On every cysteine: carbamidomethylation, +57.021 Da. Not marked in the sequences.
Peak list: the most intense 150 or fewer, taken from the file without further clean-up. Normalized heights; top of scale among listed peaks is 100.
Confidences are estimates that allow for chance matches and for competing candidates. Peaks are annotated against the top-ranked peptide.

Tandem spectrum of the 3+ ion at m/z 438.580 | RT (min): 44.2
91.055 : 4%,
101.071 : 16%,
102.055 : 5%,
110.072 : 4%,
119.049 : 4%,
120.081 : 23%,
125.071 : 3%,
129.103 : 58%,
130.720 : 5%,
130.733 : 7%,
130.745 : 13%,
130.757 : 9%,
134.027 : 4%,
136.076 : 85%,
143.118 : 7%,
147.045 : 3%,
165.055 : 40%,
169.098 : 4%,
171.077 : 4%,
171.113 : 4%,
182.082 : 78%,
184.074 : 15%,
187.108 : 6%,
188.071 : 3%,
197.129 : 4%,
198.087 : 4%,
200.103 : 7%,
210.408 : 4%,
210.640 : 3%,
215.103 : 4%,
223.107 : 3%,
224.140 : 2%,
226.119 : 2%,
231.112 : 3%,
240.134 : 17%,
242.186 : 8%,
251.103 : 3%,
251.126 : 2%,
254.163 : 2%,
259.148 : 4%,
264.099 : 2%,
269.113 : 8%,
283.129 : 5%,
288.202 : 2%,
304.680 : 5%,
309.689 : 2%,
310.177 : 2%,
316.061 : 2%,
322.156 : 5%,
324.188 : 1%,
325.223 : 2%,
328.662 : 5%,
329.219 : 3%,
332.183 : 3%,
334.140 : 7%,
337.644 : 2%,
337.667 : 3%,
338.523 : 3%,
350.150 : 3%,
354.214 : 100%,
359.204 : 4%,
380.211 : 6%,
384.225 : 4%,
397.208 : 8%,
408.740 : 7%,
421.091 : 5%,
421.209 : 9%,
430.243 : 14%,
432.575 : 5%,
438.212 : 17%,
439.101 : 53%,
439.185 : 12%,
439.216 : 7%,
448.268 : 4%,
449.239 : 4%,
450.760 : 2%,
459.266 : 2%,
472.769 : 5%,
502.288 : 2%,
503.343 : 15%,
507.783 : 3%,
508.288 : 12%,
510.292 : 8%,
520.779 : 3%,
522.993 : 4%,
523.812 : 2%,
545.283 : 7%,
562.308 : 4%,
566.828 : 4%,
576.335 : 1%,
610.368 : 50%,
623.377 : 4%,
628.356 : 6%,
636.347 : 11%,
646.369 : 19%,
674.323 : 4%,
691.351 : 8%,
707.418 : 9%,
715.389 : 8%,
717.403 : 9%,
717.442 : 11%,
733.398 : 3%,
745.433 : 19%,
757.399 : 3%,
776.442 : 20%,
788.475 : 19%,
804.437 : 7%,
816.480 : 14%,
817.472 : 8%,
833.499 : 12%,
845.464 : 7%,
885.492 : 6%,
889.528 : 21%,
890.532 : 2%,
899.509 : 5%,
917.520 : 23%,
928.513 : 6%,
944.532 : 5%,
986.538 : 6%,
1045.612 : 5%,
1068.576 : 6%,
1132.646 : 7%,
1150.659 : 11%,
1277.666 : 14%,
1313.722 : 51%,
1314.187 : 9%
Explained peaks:
* 182.082 = y1
* 269.113 = y2
* 397.208 = y3
* 510.292 = y4
* 623.377 = y5
* 448.268 = b3
* 562.308 = b4
* 691.351 = b5
* 804.437 = b6
* 917.520 = b7
* 459.266 = b7^2+
* 1045.612 = b8
* 1132.646 = b9
* 566.828 = b9^2+
* 251.103 = y2-H2O
* 545.283 = b4-NH3
* 674.323 = b5-NH3
* 337.667 = b5-NH3^2+
* 899.509 = b7-H2O
* 776.442 = a6
* 889.528 = a7
* 432.575 = parent-H2O^3+
* 1313.722 = parent
* 329.219 = internal LKS
* 102.055 = imm(E)
* 136.076 = imm(Y)
* 890.532 = a7 iso1
Shortlist:
1) RKYNELLKSY (confident)
Mods: none
Elemental formula: C60H96N16O17
Share of listed intensity explained: 30%
Cleavages seen: 7 of 9
Protein match: Clusterin (CLU, P10909)
Protein positions: 339-348
Protein's organism: Homo sapiens

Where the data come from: The sample analysed here came from Homo sapiens. Enzyme: none (no digestion step). The instrument in this experiment was Q Exactive HF.